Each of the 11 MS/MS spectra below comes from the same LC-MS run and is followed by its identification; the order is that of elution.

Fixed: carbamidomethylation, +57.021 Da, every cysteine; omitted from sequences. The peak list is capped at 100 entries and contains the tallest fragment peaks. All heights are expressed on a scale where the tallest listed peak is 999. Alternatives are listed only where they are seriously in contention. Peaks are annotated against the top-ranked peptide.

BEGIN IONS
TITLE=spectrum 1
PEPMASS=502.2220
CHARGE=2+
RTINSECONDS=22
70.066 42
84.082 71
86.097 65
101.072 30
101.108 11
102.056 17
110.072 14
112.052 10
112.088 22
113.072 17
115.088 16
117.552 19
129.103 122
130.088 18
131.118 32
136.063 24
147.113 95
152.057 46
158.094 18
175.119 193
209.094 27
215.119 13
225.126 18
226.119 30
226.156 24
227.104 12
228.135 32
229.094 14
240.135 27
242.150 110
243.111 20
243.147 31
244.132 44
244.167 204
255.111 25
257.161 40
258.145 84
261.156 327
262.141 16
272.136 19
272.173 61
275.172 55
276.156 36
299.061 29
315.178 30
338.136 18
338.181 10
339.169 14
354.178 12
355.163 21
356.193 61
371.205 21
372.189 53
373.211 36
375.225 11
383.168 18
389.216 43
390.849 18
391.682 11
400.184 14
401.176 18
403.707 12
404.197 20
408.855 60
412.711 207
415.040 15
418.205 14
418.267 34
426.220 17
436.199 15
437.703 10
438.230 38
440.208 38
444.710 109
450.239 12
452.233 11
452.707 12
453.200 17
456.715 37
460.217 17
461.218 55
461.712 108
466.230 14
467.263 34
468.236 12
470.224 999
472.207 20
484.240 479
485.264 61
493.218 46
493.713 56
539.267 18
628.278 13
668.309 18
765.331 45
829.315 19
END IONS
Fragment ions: 175.119 -> y1 +R; 444.710 -> y7^2; 272.136 -> b2 +DR; 401.176 -> b3 +E; 158.094 -> y1-17; 539.267 -> y5-64; 668.309 -> y6-64; 412.711 -> y7-64^2; 436.199 -> y7-17^2; 255.111 -> b2-17; 383.168 -> b3-18; 765.331 -> b7-64; 470.224 -> precursor-64^2; 493.218 -> precursor-18^2; 493.713 -> precursor-17^2; 102.056 -> imm(E); 110.072 -> imm(H); 112.088 -> imm(R-17)
Sequence: DRESM[Oxidation]GHR [0.90]
PTMs: oxidation on M5; Formula: C37H62N16O15S; Mass error: -0.7 ppm; Intensity explained: 35%; Order taken from the database: S4-H7

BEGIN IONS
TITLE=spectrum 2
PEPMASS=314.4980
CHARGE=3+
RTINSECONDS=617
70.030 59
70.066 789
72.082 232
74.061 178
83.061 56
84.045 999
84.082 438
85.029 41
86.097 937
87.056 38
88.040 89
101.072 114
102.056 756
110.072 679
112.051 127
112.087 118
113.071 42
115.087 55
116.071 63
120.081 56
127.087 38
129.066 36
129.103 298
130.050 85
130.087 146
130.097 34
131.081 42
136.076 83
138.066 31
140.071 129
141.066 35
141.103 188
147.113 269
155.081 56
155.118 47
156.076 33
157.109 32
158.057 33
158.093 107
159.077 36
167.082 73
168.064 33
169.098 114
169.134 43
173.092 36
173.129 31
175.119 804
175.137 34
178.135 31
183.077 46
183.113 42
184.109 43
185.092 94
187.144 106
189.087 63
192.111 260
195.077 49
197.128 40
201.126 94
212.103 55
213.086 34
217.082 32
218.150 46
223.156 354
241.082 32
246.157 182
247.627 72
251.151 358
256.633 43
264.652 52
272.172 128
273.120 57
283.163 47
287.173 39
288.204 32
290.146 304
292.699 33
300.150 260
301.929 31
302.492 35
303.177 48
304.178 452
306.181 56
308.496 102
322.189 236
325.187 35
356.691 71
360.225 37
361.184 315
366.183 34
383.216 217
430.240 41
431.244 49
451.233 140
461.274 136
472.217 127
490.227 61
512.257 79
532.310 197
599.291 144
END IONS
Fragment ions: 175.119 -> y1 +R; 246.157 -> y2 +A; 383.216 -> y3 +H; 192.111 -> y3^2; 512.257 -> y4 +E; 256.633 -> y4^2; 599.291 -> y5 +S; 300.150 -> y5^2; 356.691 -> y6^2 +L; 157.109 -> y1-18; 158.093 -> y1-17; 247.627 -> y4-18^2; 212.103 -> b2-18; 213.086 -> b2-17; 325.187 -> b3-18; 101.072 -> a1; 308.496 -> precursor-18^3; 74.061 -> imm(T); 84.045 -> imm(E-18); 86.097 -> imm(L/I); 102.056 -> imm(E); 110.072 -> imm(H); 112.087 -> imm(R-17)
Sequence: QTLSEHAR [0.99]
PTMs: none; Formula: C38H64N14O14; Mass error: -0.5 ppm; Intensity explained: 43%; Order taken from the database: Q1-T2

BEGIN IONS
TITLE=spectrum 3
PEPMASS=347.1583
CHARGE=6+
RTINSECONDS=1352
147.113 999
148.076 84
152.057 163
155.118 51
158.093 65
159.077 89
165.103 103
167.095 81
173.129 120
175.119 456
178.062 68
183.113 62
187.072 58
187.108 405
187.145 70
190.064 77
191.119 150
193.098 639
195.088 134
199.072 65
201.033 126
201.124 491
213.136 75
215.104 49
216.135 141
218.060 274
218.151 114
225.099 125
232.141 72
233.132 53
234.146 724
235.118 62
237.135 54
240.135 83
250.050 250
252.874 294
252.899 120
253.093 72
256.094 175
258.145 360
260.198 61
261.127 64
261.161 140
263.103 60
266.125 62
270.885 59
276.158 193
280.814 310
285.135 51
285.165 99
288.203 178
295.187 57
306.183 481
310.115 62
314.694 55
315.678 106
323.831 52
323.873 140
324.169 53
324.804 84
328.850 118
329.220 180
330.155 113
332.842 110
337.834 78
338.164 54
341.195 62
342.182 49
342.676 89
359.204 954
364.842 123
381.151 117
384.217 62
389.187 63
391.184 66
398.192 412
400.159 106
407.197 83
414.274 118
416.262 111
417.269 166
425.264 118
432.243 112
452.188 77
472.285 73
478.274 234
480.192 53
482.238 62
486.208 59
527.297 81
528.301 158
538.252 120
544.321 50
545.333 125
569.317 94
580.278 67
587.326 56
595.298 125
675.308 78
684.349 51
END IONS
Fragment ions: 147.113 -> y1 +K; 276.158 -> y2 +E; 391.184 -> y3 +D; 538.252 -> y4 +F; 675.308 -> y5 +H; 338.164 -> y5^2; 258.145 -> y2-18; 191.119 -> a2
Sequence: FAAGHDAEGSHSHVHFDEK [0.90]
PTMs: none; Formula: C90H124N28O30; Mass error: +1.1 ppm; Intensity explained: 13%; Order taken from the database: F1-V14

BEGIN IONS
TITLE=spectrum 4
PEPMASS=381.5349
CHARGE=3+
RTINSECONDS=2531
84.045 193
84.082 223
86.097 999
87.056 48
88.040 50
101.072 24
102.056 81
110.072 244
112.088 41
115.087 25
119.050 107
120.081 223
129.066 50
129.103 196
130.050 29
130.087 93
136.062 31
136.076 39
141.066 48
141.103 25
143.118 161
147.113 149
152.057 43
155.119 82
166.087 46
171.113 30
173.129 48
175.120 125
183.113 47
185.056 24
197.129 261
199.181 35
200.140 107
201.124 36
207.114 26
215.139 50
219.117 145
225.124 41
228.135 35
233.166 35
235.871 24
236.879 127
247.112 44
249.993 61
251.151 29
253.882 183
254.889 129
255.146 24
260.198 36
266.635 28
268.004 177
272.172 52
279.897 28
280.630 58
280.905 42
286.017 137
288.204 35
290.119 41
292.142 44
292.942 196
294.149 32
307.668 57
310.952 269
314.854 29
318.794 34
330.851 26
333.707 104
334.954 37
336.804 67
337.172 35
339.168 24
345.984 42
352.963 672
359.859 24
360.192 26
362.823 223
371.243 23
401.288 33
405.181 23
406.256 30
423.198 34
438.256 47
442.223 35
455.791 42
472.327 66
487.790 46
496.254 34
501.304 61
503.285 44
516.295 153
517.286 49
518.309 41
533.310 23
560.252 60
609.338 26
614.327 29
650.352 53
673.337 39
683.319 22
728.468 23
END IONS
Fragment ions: 147.113 -> y1 +K; 294.149 -> y2 +M[Oxidation]; 560.252 -> y4 +HE; 280.630 -> y4^2; 673.337 -> y5 +L; 337.172 -> y5^2; 129.103 -> y1-18; 130.087 -> y1-17; 405.181 -> y3-18; 496.254 -> y4-64; 609.338 -> y5-64; 442.223 -> y7-17^2; 225.124 -> b2-18; 339.168 -> b3-18; 102.056 -> a1; 215.139 -> a2; 84.045 -> imm(E-18); 84.082 -> imm(K-17); 86.097 -> imm(L/I); 87.056 -> imm(N); 110.072 -> imm(H)
Sequence: ELNILHEM[Oxidation]K [0.99]
PTMs: oxidation on M8; Formula: C49H83N13O16S; Mass error: +2.4 ppm; Intensity explained: 31%; Order taken from the database: E1-I4, H6-E7

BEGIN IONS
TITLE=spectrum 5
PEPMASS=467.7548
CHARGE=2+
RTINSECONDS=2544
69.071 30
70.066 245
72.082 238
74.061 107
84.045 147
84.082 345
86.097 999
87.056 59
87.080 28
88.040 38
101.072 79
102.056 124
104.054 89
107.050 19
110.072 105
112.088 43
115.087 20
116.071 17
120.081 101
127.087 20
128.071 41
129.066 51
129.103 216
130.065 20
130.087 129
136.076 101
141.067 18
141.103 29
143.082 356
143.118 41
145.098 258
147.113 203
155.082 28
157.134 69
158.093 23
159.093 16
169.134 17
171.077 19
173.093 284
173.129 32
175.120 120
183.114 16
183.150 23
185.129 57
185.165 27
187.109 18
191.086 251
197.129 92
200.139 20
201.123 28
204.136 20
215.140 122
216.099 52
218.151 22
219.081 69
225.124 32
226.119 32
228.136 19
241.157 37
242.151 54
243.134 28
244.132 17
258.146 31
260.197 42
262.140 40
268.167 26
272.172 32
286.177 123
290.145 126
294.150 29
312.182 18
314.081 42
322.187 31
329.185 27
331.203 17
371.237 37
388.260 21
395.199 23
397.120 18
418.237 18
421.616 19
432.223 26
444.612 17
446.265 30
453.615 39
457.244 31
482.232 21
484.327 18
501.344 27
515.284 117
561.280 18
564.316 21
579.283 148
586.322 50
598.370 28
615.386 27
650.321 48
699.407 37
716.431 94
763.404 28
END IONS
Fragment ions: 147.113 -> y1 +K; 260.197 -> y2 +I; 388.260 -> y3 +Q; 501.344 -> y4 +L; 615.386 -> y5 +N; 716.431 -> y6 +T; 219.081 -> b2 +SM; 129.103 -> y1-18; 130.087 -> y1-17; 699.407 -> y6-17; 191.086 -> a2; 329.185 -> int. TNL; 457.244 -> int. TNLQ; 74.061 -> imm(T); 84.045 -> imm(Q-17); 84.082 -> imm(K-17); 86.097 -> imm(L/I); 87.056 -> imm(N); 101.072 -> imm(Q); 104.054 -> imm(M)
Sequence: SMTNLQIK [0.99]
PTMs: none; Formula: C39H71N11O13S; Mass error: -0.3 ppm; Intensity explained: 40%; Order taken from the database: S1-M2

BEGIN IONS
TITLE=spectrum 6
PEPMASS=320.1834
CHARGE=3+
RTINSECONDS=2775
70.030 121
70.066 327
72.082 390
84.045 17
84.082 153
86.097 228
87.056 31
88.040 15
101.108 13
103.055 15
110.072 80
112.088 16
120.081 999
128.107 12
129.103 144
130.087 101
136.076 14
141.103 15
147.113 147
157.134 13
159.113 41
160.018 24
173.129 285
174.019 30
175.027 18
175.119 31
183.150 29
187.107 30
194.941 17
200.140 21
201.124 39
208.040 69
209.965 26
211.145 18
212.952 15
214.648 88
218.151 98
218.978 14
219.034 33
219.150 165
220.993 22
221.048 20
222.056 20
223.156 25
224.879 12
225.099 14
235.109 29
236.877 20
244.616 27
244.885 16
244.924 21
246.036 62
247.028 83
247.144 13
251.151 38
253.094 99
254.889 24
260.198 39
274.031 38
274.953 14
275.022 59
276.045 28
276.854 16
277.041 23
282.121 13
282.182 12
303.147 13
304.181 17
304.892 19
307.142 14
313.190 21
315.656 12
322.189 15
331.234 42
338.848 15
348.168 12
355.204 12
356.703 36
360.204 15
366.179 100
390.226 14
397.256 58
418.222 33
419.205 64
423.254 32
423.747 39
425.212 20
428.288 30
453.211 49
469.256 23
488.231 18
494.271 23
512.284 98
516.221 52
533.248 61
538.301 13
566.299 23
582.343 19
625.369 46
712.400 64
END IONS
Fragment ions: 147.113 -> y1 +K; 260.198 -> y2 +I; 397.256 -> y3 +H; 512.284 -> y4 +D; 625.369 -> y5 +L; 313.190 -> y5^2; 712.400 -> y6 +S; 356.703 -> y6^2; 247.144 -> b2 +FV; 129.103 -> y1-18; 130.087 -> y1-17; 494.271 -> y4-18; 304.181 -> y5-18^2; 219.150 -> a2; 159.113 -> int. VS-28; 173.129 -> int. SL-28; 187.107 -> int. VS; 201.124 -> int. SL; 223.156 -> int. HI-28; 225.099 -> int. DH-28; 251.151 -> int. HI; 253.094 -> int. DH; 366.179 -> int. LDH; 453.211 -> int. SLDH; 72.082 -> imm(V); 84.082 -> imm(K-17); 86.097 -> imm(L/I); 88.040 -> imm(D); 101.108 -> imm(K); 110.072 -> imm(H); 120.081 -> imm(F)
Sequence: FVSLDHIK [0.99]
PTMs: none; Formula: C45H71N11O12; Mass error: +0.0 ppm; Intensity explained: 61%; Order taken from the database: F1-V2

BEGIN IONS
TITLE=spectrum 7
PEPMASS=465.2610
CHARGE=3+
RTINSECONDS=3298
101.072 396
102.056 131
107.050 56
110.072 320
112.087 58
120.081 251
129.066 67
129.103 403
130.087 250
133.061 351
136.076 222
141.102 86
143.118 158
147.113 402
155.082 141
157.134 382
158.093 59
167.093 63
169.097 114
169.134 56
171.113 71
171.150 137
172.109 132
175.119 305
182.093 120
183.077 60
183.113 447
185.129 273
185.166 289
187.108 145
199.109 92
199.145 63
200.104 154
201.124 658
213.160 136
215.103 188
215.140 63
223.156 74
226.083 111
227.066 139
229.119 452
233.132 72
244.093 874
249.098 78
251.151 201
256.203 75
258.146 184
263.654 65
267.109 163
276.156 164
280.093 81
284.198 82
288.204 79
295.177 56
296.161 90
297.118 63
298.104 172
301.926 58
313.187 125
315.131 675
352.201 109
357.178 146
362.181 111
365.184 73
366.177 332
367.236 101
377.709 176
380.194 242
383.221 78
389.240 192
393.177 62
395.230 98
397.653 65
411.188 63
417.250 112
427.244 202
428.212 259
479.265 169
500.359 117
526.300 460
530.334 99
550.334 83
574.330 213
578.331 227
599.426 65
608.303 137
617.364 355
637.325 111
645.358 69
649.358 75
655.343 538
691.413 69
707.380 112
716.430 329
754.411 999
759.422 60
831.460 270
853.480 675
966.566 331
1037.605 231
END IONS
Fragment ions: 147.113 -> y1 +K; 276.156 -> y2 +E; 389.240 -> y3 +I; 526.300 -> y4 +H; 263.654 -> y4^2; 655.343 -> y5 +E; 754.411 -> y6 +V; 377.709 -> y6^2; 853.480 -> y7 +V; 427.244 -> y7^2; 966.566 -> y8 +L; 1037.605 -> y9 +A; 229.119 -> b2 +LD; 357.178 -> b3 +Q; 428.212 -> b4 +A; 129.103 -> y1-18; 130.087 -> y1-17; 258.146 -> y2-18; 574.330 -> y10-18^2; 411.188 -> b4-17; 201.124 -> a2; 284.198 -> int. ALV; 313.187 -> int. QAL; 315.131 -> int. DQA; 362.181 -> int. EHI-18; 366.177 -> int. VEH; 380.194 -> int. EHI; 479.265 -> int. VEHI; 101.072 -> imm(Q); 102.056 -> imm(E); 110.072 -> imm(H)
Sequence: LDQALVVEHIEK [0.99]
PTMs: none; Formula: C62H104N16O20; Mass error: -0.1 ppm; Intensity explained: 49%; Order taken from the database: L1-D2

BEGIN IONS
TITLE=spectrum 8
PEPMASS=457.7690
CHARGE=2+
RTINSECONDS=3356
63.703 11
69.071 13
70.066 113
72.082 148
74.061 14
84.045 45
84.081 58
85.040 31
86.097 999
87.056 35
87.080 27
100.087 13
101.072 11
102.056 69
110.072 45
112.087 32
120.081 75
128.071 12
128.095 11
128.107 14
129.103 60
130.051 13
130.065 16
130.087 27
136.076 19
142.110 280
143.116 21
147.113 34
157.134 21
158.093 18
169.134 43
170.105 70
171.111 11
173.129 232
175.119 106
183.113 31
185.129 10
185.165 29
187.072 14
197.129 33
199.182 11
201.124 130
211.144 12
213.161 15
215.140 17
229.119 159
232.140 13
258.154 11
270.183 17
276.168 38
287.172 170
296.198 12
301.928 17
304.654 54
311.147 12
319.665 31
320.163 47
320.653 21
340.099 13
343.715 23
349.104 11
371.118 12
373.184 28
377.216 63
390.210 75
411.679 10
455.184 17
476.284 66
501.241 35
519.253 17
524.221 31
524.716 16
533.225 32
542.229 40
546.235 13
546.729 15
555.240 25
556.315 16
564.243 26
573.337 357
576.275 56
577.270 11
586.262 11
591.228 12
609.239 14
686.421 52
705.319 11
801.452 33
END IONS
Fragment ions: 175.119 -> y1 +R; 276.168 -> y2 +T; 377.216 -> y3 +T; 476.284 -> y4 +V; 573.337 -> y5 +P; 287.172 -> y5^2; 686.421 -> y6 +L; 343.715 -> y6^2; 801.452 -> y7 +D; 229.119 -> b2 +LD; 158.093 -> y1-17; 258.154 -> y2-18; 556.315 -> y5-17; 201.124 -> a2; 169.134 -> int. PV-28; 197.129 -> int. PV; 211.144 -> int. LP; 70.066 -> imm(P); 72.082 -> imm(V); 74.061 -> imm(T); 86.097 -> imm(L/I); 112.087 -> imm(R-17)
Sequence: LDLPVTTR [0.99]
PTMs: none; Formula: C40H71N11O13; Mass error: +0.2 ppm; Intensity explained: 55%; Order taken from the database: none

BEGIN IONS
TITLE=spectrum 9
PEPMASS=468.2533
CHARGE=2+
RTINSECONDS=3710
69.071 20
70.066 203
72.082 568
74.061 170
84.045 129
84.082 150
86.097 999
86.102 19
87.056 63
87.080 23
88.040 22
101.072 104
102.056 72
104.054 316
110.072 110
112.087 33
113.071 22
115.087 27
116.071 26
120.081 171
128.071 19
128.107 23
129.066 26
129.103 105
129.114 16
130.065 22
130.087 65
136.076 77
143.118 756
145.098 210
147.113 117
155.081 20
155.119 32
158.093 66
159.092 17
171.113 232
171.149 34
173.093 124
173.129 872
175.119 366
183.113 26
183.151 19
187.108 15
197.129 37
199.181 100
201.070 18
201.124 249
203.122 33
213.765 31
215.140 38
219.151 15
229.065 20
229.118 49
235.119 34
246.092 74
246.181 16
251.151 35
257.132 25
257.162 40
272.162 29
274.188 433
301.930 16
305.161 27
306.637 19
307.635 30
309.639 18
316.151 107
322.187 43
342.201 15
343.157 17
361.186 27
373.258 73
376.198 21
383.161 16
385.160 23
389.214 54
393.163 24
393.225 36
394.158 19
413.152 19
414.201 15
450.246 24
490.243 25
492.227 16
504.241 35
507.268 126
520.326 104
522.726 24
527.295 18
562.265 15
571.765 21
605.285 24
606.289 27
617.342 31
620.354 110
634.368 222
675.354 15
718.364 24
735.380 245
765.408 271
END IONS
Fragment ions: 175.119 -> y1 +R; 322.187 -> y2 +F; 393.225 -> y3 +A; 507.268 -> y4 +N; 620.354 -> y5 +I; 735.380 -> y6 +D; 201.124 -> b2 +SL; 316.151 -> b3 +D; 158.093 -> y1-17; 305.161 -> y2-17; 376.198 -> y3-17; 490.243 -> y4-17; 183.113 -> b2-18; 173.129 -> a2; 342.201 -> int. LDI; 414.201 -> int. DINA; 86.097 -> imm(L/I); 87.056 -> imm(N); 88.040 -> imm(D); 112.087 -> imm(R-17); 120.081 -> imm(F); 129.114 -> imm(R)
Sequence: SLDINAFR [0.99]
PTMs: none; Formula: C41H66N12O13; Mass error: +5.1 ppm; Intensity explained: 37%; Order taken from the database: S1-L2

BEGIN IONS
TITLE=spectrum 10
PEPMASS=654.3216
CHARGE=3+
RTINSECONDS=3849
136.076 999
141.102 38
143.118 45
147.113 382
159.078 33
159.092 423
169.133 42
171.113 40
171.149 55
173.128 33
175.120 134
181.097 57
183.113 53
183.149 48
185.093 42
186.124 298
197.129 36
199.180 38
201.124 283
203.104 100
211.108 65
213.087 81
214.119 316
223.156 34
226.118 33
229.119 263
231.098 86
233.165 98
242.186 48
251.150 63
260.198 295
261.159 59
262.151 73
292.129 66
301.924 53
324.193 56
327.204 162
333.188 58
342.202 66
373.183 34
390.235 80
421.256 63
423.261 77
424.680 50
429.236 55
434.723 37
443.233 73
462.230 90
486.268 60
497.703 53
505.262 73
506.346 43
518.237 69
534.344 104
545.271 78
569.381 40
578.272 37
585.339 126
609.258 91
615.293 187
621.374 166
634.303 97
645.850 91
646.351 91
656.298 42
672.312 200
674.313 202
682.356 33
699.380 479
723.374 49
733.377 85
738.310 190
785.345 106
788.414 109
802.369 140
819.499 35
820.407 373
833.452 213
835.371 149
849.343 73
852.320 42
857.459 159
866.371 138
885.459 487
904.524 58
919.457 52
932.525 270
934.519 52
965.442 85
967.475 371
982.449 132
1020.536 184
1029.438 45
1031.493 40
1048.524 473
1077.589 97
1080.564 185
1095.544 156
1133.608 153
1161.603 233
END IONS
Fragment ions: 175.120 -> y1 +R; 262.151 -> y2 +S; 333.188 -> y3 +A; 462.230 -> y4 +E; 609.258 -> y5 +M[Oxidation]; 738.310 -> y6 +E; 866.371 -> y7 +Q; 1029.438 -> y8 +Y; 171.113 -> b2 +GI; 421.256 -> b4 +LH; 534.344 -> b5 +L; 621.374 -> b6 +S; 833.452 -> b8 +PD; 932.525 -> b9 +V; 545.271 -> y5-64; 674.313 -> y6-64; 802.369 -> y7-64; 849.343 -> y7-17; 424.680 -> y7-18^2; 1077.589 -> b10-18; 143.118 -> a2; 506.346 -> a5; 904.524 -> a9; 136.076 -> imm(Y)
Sequence: GILHLSPDVYQEM[Oxidation]EASR [0.99]
PTMs: oxidation on M13; Formula: C84H133N23O29S; Mass error: +3.5 ppm; Intensity explained: 27%; Order taken from the database: G1-I2, L3-H4, P7-D8

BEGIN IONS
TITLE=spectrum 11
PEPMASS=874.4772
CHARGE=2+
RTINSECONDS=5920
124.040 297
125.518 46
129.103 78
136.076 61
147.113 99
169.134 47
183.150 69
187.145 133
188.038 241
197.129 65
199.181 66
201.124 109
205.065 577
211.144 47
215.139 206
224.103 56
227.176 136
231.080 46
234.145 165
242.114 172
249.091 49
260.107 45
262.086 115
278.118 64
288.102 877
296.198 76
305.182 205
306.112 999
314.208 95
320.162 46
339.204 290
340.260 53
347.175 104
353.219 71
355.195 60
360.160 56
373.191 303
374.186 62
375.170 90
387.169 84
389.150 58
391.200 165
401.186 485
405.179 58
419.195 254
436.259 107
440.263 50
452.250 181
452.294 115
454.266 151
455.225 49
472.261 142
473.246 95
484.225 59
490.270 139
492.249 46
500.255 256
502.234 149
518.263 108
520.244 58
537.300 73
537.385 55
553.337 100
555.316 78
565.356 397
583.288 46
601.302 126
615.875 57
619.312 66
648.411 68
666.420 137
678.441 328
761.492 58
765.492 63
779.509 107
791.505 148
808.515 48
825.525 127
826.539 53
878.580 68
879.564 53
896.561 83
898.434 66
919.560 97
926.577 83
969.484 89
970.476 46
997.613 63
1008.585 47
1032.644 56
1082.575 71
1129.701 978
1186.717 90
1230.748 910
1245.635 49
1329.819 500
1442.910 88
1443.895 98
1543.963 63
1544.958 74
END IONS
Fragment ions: 969.484 -> y9; 1082.575 -> y10 +I; 1245.635 -> y11 +Y; 227.176 -> b2 +IL; 340.260 -> b3 +L; 199.181 -> a2; 136.076 -> imm(Y)
Sequence: ILLYYIAGSLSTMFR [0.90]
PTMs: none; Formula: C83H130N18O21S; Mass error: +1.1 ppm; Intensity explained: 3%; Order taken from the database: A7-R15

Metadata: The sample under study is from Homo sapiens. The sample: time: 3 h; method: label-free. Peptides were produced with trypsin as the protease. Tandem mass spectra were obtained by HCD.